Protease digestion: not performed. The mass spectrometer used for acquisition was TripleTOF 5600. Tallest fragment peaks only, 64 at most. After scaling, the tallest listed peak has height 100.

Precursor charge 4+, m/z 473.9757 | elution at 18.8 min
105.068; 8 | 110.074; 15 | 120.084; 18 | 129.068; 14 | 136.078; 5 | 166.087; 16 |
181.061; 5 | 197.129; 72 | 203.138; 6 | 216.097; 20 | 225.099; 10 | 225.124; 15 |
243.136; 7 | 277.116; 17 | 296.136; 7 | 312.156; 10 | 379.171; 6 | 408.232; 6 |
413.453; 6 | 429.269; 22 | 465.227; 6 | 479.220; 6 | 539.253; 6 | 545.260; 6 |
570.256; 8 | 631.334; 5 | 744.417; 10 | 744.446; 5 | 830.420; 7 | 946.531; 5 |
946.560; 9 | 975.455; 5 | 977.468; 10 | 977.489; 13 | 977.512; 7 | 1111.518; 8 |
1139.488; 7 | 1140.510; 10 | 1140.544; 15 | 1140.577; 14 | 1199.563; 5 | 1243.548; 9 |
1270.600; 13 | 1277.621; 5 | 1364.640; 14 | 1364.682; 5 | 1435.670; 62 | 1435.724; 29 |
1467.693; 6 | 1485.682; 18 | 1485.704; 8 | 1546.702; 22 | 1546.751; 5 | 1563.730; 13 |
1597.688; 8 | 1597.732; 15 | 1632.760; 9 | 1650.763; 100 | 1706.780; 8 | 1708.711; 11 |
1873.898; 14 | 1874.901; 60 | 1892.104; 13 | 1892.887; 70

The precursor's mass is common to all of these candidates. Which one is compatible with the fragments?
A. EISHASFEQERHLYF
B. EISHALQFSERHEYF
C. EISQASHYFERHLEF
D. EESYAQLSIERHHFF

Answer C: EISQASHYFERHLEF.

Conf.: confident, 99%
Fragment matches: 110.07 imm(H); 136.08 imm(Y); 166.09 y1; 225.12 b2-H2O; 243.14 b2; 277.12 y2-H2O; 296.14 internal ASH; 312.16 b3-H2O; 830.42 y6; 977.49 y7; 1140.54 y8; 1277.62 y9; 1364.64 y10; 1435.67 y11; 1467.69 b12-H2O; 1485.68 b12; 1546.70 y12-NH3; 1563.73 y12; 1632.76 y13-H2O; 1650.76 y13; 1892.89 prec